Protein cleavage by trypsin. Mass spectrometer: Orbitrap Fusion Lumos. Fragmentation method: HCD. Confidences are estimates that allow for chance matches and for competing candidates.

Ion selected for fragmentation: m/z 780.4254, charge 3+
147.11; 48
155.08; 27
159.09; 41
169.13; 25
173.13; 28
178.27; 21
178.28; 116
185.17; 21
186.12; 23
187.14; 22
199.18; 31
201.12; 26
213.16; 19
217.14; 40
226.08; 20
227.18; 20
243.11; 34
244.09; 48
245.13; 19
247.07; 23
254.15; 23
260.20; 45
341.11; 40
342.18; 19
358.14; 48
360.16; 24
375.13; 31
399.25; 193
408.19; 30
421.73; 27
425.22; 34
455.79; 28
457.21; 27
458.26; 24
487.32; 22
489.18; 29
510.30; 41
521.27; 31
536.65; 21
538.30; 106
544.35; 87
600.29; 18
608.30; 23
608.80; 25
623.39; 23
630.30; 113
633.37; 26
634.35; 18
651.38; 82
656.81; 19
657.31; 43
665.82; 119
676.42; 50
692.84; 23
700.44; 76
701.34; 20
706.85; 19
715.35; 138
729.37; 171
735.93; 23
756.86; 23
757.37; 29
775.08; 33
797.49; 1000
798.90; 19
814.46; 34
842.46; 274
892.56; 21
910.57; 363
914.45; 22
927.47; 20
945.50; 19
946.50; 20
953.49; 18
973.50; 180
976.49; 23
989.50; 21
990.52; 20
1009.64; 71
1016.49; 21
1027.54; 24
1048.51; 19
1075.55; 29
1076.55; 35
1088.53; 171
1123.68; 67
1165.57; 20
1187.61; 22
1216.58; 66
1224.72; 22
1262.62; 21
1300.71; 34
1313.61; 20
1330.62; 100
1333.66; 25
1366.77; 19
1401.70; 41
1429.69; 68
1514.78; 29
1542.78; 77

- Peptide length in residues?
  22 residues.

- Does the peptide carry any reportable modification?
  Negative.

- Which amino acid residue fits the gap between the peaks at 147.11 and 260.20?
  It works out to 113.09, which fits leucine or isoleucine (L/I) (residue mass 113.08).

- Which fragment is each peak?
  147.11  y1 +K
260.20  y2 +I
187.14  y3²⁺ +I
487.32  y4 +N
544.35  y5 +G
700.44  y7 +GV
797.49  y8 +P
399.25  y8²⁺
910.57  y9 +L
455.79  y9²⁺
1009.64  y10 +V
1123.68  y11 +N
1366.77  y13 +DQ
458.26  b4
630.30  b6 +GD
729.37  b7 +V
842.46  b8 +L
421.73  b8²⁺
973.50  b9 +M
1088.53  b10 +D
1216.58  b11 +Q
608.80  b11²⁺
1330.62  b12 +N
665.82  b12²⁺
1429.69  b13 +V
715.35  b13²⁺
1542.78  b14 +L
1313.61  b12-NH3
656.81  b12-H2O²⁺
657.31  b12-NH3²⁺
814.46  a8
945.50  a9
1401.70  a13
1514.78  a14
155.08  int. PG
185.17  int. VL-CO
199.18  int. II-CO
213.16  int. VL
217.14  int. ML-CO
227.18  int. II
243.11  int. QN
244.09  int. DQ
245.13  int. ML
247.07  int. MD
254.15  int. PGV
342.18  int. QNV
358.14  int. DQN
360.16  int. LMD
375.13  int. MDQ
425.22  int. PGVGN
457.21  int. DQNV
489.18  int. MDQN
538.30  int. PGVGNI
946.50  a9+i

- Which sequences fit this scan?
  GRMLGDVLMDQNVLPGVGNIIK (very strong, 99%)

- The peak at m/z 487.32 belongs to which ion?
  For m/z 487.32, the assignment is y4: the last 4 residues (NIIK), charge 1+.

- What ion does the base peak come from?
  The ion observed at m/z 797.49 is y8. It represents the last 8 residues (PGVGNIIK), charge 1+.